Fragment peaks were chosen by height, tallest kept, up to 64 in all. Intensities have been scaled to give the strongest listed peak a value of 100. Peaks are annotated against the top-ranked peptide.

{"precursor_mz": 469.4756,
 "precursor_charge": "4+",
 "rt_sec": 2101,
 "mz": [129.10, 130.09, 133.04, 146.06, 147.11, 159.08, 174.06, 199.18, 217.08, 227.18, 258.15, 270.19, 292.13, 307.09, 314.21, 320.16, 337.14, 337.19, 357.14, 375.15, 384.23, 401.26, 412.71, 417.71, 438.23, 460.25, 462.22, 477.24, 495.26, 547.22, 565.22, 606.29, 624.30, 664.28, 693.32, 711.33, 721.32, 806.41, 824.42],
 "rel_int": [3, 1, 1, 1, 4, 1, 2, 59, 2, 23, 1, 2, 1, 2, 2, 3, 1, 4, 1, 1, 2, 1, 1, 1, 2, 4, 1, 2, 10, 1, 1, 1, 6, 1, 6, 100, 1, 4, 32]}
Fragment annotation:
mz,ion
147.11,y1+ +K
462.22,y4+ +GEE
664.28,y6+ +SD
270.19,b2+ +RI
384.23,b3+ +N
129.10,y1-H2O+
130.09,y1-NH3+
258.15,y2-H2O+
133.04,C(cam) immonium
Potential peptides:
#1 RINC(cam)GNFHLVSDGEEK, 90%
Formula: C78H123N25O27S; Theoretical neutral mass: 1873.8741 Da; Precursor mass error: -0.4 ppm; Intensity explained: 5%; Bond coverage: 5 of 15; Protein match: DNA, SC038 (AO090038000258, Q2U2Z5); Protein positions: 98-113; Species: Aspergillus oryzae; Order not fixed by the main ion series: R1-I2, C4-V10, S11-D12, G13-E15

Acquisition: Organisms in this study: Lathyrus oleraceus and Aspergillus oryzae RIB40. Conditions of this sample: material: aqueous extract of colonized pea; time: 7 days; medium: whole yellow pea (solid-state fermentation). The enzyme used for digestion was trypsin. Tandem mass spectra were obtained on Orbitrap Exploris 480.